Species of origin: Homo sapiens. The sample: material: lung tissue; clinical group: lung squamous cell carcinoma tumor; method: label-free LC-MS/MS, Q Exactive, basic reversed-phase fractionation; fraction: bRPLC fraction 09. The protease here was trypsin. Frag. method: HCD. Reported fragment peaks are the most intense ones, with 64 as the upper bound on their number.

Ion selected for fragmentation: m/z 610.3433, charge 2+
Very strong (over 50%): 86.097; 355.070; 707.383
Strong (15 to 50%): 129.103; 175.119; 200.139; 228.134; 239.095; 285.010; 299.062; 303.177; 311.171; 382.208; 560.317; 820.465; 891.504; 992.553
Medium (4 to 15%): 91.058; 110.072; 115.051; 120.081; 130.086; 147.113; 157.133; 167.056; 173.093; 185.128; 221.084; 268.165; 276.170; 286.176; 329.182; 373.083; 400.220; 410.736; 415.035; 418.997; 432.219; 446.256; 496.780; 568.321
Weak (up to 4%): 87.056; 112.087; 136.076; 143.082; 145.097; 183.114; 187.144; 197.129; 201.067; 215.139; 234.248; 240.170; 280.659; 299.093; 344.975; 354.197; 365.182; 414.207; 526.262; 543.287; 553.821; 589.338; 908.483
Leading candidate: [+43.0058]-ALTALFKEQR
Reliability: confident
Chemical formula: C54H90N16O16 | Calculated monoisotopic mass: 1218.6721 Da | Matched intensity: 67% | Bond coverage: 9 of 9 | Source protein: Ataxin-10 (ATXN10, Q9UBB4) | Species: Homo sapiens | Measured neutral mass: 1218.672 Da | Residues the ladder does not order: none
Annotation: Imm-L/I (86.10), a1 (87.06), Imm-R-NH3 (112.09), b1 (115.05), Imm-F (120.08), int(TA-CO) (145.10), int(AL-CO) (157.13), int(TA) (173.09), y1 (175.12), int(AL) (185.13), int(LT-CO) (187.14), int(LT-H2O) (197.13), a2 (200.14), int(LT) (215.14), b2 (228.13), int(LTA-H2O) (268.17), int(FK) (276.17), int(LTA) (286.18), y2 (303.18), b3-H2O (311.17), b3 (329.18), y5 2+ (354.20), b4-H2O (382.21), b4 (400.22), y6 2+ (410.74), y3-H2O (414.21), y3 (432.22), y7 2+ (446.26), y8 2+ (496.78), y4-NH3 (543.29), y4 (560.32), y5 (707.38), y6 (820.47), y7 (891.50), y8 (992.55)